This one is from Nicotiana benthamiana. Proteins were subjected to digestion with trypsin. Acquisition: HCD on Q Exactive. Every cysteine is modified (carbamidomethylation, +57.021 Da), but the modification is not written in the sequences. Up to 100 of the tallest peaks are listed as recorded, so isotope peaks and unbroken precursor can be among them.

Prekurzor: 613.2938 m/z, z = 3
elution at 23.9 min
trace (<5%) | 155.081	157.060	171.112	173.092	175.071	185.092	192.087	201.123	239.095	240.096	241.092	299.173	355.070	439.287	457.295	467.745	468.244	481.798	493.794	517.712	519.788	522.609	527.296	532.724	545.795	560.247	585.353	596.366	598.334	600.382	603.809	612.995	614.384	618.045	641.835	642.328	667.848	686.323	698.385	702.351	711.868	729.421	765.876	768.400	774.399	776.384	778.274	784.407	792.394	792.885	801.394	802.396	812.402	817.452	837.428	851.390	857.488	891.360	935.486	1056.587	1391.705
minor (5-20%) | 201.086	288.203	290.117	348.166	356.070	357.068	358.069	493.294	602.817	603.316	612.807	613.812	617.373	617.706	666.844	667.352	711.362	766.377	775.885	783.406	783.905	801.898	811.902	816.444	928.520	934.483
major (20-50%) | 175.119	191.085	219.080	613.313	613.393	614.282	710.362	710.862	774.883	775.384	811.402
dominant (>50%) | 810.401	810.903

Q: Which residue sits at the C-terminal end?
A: It is arginine (R).

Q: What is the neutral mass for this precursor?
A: 1836.860 Da, calculated as (m/z − 1.00728) × 3.

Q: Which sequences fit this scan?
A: SMAESQNRPPSTMFVR
ID confidence: 99%
Competing matches: nothing close

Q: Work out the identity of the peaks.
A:
| m/z | ion |
|---|---|
| 810.40 | y14^2+ |
| 810.90 | y14^2+ 13C |
| 710.36 | y12^2+ |
| 811.40 | y14^2+ 13C2 |
| 191.09 | a2 |
| 774.88 | y13^2+ |
| 710.86 | y12^2+ 13C |
| 775.38 | y13^2+ 13C |
| 219.08 | b2 |
| 175.12 | y1 |
| 711.36 | y12^2+ 13C2 |
| 811.90 | y14^2+ 13C3 |
| 934.48 | y8 |
| 775.89 | y13^2+ 13C2 |
| 602.82 | y10^2+ |
| 666.84 | y11^2+ |
| 290.12 | b3 |
| 603.32 | y10^2+ 13C |
| 667.35 | y11^2+ 13C |
| 801.90 | y14-18^2+ 13C |
| 766.38 | y13-18^2+ 13C |
| 201.09 | internal AE |
| 801.39 | y14-18^2+ |
| 935.49 | y8 13C |
| 173.09 | internal AE-28 |
| 765.88 | y13-18^2+ |
| 802.40 | y14-18^2+ 13C2 |
| 776.38 | y13^2+ 13C3 |
| 711.87 | y12^2+ 13C3 |
| 545.80 | y9^2+ |
| 192.09 | a2 13C |
| 185.09 | internal PS |
| 468.24 | y8^2+ 13C |
| 667.85 | y11^2+ 13C2 |
| 837.43 | y7 |
| 467.75 | y8^2+ |